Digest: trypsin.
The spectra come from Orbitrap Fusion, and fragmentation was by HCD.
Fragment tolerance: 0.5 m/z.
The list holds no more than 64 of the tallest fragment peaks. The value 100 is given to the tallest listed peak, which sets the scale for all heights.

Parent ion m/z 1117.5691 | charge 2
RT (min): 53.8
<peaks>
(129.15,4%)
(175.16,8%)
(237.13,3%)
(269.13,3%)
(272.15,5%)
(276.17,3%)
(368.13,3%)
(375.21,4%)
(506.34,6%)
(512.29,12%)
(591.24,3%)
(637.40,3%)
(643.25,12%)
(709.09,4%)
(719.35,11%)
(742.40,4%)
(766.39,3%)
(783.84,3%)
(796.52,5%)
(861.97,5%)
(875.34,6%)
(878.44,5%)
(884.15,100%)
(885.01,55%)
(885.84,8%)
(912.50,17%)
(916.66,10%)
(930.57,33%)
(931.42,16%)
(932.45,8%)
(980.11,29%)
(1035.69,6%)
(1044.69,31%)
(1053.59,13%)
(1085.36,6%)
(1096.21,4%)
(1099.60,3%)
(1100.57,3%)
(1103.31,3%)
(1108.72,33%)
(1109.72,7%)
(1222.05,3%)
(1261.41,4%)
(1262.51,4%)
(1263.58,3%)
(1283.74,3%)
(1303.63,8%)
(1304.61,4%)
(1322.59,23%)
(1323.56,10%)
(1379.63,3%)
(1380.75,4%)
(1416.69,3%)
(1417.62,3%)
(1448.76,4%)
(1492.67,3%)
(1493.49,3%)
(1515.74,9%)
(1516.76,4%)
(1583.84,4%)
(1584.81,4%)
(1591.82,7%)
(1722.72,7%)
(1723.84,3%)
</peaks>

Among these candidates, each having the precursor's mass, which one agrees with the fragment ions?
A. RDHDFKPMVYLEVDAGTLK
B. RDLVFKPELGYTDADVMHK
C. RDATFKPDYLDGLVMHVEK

C fits best.

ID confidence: near certain
Interpreted peaks: 930.57 -> b(16)(2+), 1108.72 -> parent-H2O(2+), 1044.69 -> b(18)(2+), 980.11 -> b(17)(2+), 1322.59 -> b(11), 912.50 -> y(8), 931.42 -> b(8), 512.29 -> y(4), 643.25 -> y(5), 719.35 -> b(6), 1323.56 -> b(11) iso1, 1515.74 -> y(13), 932.45 -> b(8) iso1, 1303.63 -> y(11), 1722.72 -> b(15), 1591.82 -> b(14), 272.15 -> b(2), 375.21 -> y(3), 742.40 -> y(6), 1516.76 -> y(13) iso1, 1380.75 -> b(12) iso1, 591.24 -> b(5), 1723.84 -> b(15) iso1, 1379.63 -> b(12), 276.17 -> y(2), 1492.67 -> b(13)